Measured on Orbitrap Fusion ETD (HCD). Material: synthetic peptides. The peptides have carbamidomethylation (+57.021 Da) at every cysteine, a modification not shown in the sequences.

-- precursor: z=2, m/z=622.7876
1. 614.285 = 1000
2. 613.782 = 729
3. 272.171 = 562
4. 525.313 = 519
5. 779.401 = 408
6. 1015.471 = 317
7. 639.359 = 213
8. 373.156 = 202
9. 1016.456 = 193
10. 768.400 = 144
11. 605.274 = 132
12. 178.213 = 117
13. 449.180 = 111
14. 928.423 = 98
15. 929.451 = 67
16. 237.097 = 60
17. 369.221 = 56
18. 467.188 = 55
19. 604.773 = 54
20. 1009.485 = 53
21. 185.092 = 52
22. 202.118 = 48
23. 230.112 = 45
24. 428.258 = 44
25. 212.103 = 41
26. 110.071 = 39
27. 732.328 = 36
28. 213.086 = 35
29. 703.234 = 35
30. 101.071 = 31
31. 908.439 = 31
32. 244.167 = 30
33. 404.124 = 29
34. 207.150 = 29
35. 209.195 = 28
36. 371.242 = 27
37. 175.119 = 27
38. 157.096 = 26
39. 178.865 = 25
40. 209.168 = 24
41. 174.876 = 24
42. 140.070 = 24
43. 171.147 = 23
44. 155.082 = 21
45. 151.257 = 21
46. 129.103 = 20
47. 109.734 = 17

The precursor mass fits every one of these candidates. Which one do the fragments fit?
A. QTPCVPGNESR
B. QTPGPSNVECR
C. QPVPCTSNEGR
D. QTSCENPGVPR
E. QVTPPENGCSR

Option D.

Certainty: 0.99
Fragment ions: y_1 175.12 | y_2 272.17 | y_3 371.24 | y_4 428.26 | y_5 525.31 | y_6 639.36 | y_7 768.40 | y_8 928.42 | y_9 1015.47 | b_2 230.11 | b_2-H2O 212.10 | b_2-NH3 213.09 | b_6-NH3 703.23 | a_1 101.07 | a_2 202.12 | prec-H2O++ 613.78 | prec-NH3++ 614.29 | int. GV-CO 129.10 | int. PG 155.08 | int. GV 157.10 | int. CEN 404.12